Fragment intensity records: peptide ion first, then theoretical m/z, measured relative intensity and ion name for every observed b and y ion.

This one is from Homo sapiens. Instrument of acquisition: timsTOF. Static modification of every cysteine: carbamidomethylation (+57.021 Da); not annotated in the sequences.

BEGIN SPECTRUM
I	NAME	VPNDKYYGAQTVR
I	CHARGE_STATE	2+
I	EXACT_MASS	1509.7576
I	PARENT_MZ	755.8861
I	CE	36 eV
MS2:
(311.171, 60) "b3"; (426.198, 100) "b4"; (554.293, 67) "b5"; (574.331, 99) "y5"; (631.352, 53) "y6";
(717.357, 54) "b6"; (794.416, 62) "y7"; (880.420, 95) "b7"; (957.479, 94) "y8"; (1085.574, 51) "y9";
(1200.601, 87) "y10"; (1314.644, 85) "y11"
END SPECTRUM

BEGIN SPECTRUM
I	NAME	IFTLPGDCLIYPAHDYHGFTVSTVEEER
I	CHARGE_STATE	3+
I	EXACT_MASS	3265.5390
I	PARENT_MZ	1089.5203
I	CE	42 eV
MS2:
(261.160, 88) "b2"; (362.207, 68) "b3"; (475.292, 86) "b4"; (744.393, 56) "b7"; (777.365, 49) "y13++";
(849.395, 29) "y7"; (903.408, 21) "y15++"; (904.423, 28) "b8"; (987.453, 43) "y17++"; (1007.480, 79) "b17++";
(1017.507, 14) "b9"; (1049.511, 61) "y9"; (1068.985, 46) "y18++"; (1109.525, 26) "b19++"; (1130.591, 35) "b10";
(1196.579, 32) "y10"; (1253.601, 43) "y11"; (1262.084, 18) "y21++"; (1293.655, 35) "b11"; (1396.635, 100) "y24++";
(1417.678, 50) "b25++"; (1461.745, 32) "b13"; (1482.200, 43) "b26++"; (1503.701, 40) "y26++"; (1553.723, 29) "y13"
END SPECTRUM

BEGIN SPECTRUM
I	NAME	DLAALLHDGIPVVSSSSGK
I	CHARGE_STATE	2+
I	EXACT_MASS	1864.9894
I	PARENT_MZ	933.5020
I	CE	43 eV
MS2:
(371.193, 57) "b4"; (484.277, 62) "b5"; (552.262, 87) "y6"; (597.361, 43) "b6"; (651.331, 100) "y7";
(734.420, 91) "b7"; (750.399, 24) "y8"; (847.452, 62) "y9"; (849.446, 25) "b8"; (906.468, 28) "b9";
(1017.557, 54) "y11"; (1019.552, 32) "b10"; (1132.584, 42) "y12"; (1215.673, 55) "b12"; (1269.643, 35) "y13";
(1314.742, 51) "b13"; (1575.838, 24) "b16"
END SPECTRUM

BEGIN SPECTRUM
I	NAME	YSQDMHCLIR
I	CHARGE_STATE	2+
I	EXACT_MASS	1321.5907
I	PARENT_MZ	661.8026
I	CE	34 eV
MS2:
(251.103, 88) "b2"; (288.203, 69) "y2"; (379.161, 71) "b3"; (401.287, 59) "y3"; (494.188, 48) "b4";
(561.318, 89) "y4"; (625.229, 64) "b5"; (698.377, 100) "y5"; (762.288, 86) "b6"; (829.417, 45) "y6";
(922.318, 46) "b7"; (944.444, 48) "y7"; (1035.402, 58) "b8"; (1072.503, 32) "y8"; (1148.486, 73) "b9";
(1159.535, 36) "y9"
END SPECTRUM